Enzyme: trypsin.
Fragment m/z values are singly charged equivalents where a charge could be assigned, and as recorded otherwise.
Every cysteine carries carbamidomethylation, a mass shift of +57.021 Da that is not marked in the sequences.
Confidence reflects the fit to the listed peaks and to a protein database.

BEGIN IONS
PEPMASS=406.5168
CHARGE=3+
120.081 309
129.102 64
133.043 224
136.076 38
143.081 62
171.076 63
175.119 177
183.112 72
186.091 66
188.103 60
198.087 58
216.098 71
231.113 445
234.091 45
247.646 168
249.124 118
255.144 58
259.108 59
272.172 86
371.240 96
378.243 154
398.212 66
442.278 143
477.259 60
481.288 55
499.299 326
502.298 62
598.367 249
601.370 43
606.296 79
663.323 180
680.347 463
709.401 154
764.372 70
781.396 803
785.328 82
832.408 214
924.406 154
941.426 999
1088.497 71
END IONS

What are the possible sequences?
#1 EFCTGEYRR (near certain, 99%)

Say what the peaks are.
120.081 [F immonium], 133.043 [C(cam) immonium], 136.076 [Y immonium], 175.119 [y(1)], 247.646 [y(3)++], 249.124 [a(2)], 259.108 [b(2)-H2O], 477.259 [y(3)-NH3], 606.296 [y(4)-NH3], 663.323 [y(5)-NH3], 680.347 [y(5)], 764.372 [y(6)-NH3], 781.396 [y(6)], 924.406 [y(7)-NH3], 941.426 [y(7)], 1088.497 [y(8)]

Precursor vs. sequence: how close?
The m/z should be 406.5171 in theory, so the error is -0.8 ppm.

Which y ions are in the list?
y1, y3, y5, y6, y7 and y8.